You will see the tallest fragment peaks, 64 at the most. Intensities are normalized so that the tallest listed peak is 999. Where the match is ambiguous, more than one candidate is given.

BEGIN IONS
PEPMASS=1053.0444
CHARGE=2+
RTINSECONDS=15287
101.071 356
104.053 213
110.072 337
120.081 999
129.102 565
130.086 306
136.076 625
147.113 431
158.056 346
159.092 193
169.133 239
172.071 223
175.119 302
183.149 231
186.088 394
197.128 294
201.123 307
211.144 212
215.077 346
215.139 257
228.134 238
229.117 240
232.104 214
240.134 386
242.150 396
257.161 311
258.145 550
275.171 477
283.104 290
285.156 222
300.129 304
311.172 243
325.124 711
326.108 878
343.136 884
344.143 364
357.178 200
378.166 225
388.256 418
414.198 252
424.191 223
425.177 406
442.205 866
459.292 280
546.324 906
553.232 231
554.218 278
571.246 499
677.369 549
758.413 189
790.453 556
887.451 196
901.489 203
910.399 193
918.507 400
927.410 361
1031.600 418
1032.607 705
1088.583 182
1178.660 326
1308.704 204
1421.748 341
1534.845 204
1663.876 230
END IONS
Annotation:
mz,ion
147.113,y1
275.171,y2
388.256,y3
459.292,y4
546.324,y5
677.369,y6
790.453,y7
918.507,y8
1031.600,y9
1178.660,y10
1421.748,y12
1534.845,y13
1663.876,y14
158.056,b1
215.077,b2
343.136,b3
442.205,b4
571.246,b5
927.410,b8
129.102,y1-H2O
130.086,y1-NH3
257.161,y2-H2O
258.145,y2-NH3
901.489,y8-NH3
325.124,b3-H2O
326.108,b3-NH3
424.191,b4-H2O
425.177,b4-NH3
553.232,b5-H2O
554.218,b5-NH3
910.399,b8-NH3
186.088,internal GQ
201.123,internal VE-CO
228.134,internal QV
229.117,internal VE
242.150,internal LQ
285.156,internal GQV
357.178,internal QVE
414.198,internal GQVE
101.071,Q immonium
104.053,M immonium
120.081,F immonium
Peptide call: (carb)-NGQVELNEFLQLMSAIQK (high, 99%)
Modifications: carbamylation on the N-terminus; Elemental formula: C91H149N25O30S; Matched intensity: 73%; Cleavages seen: 16 of 17; Species: Homo sapiens; Residues whose order the peaks leave open: N7-E8

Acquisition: The specimen is from Homo sapiens. Recorded for this sample: material: cell line; strain: SNU119. Enzyme used for proteolysis: trypsin. How were the ions fragmented? By HCD.